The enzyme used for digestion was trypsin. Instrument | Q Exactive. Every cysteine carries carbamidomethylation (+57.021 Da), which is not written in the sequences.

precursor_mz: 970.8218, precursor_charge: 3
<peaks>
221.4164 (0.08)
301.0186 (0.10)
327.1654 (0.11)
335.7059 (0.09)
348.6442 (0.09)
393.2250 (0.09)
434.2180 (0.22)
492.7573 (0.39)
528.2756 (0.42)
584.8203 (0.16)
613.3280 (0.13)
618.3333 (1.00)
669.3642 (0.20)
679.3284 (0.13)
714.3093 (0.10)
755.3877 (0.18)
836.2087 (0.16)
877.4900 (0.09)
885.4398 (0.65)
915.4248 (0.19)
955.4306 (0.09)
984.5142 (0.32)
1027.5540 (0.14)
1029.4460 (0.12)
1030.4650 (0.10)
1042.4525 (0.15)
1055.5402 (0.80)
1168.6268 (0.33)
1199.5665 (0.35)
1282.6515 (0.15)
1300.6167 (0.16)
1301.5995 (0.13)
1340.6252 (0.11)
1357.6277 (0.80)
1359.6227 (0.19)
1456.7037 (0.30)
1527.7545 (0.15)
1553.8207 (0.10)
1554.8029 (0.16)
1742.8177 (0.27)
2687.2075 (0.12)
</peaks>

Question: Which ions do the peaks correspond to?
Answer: [(393.2250, "y3 +FAR"), (618.3333, "y5 +PQ"), (755.3877, "y6 +H"), (915.4248, "y7 +C"), (1199.5665, "y10 +GLN"), (1300.6167, "y11 +T"), (1357.6277, "y12 +G"), (679.3284, "y12²⁺"), (1456.7037, "y13 +V"), (1527.7545, "y14 +A"), (1742.8177, "y17 +GGT"), (669.3642, "b6"), (885.4398, "b8 +SE"), (984.5142, "b9 +V"), (492.7573, "b9²⁺"), (1055.5402, "b10 +A"), (528.2756, "b10²⁺"), (1168.6268, "b11 +L"), (584.8203, "b11²⁺"), (613.3280, "b12²⁺ +G"), (1282.6515, "b13 +G"), (1553.8207, "b16 +TAV"), (1340.6252, "y12-NH3"), (434.2180, "b8-H2O²⁺"), (1027.5540, "a10")]

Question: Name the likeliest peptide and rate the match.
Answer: RAQEALSEVALGGTAVGTGLNCHPQFAR
Confidence: 99%

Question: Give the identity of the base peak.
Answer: Identity of m/z 618.3333: y5 - the last 5 residues (PQFAR), charge 1+.

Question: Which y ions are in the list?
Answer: y3, y5, y6, y7, y10, y11, y12, y13, y14 and y17.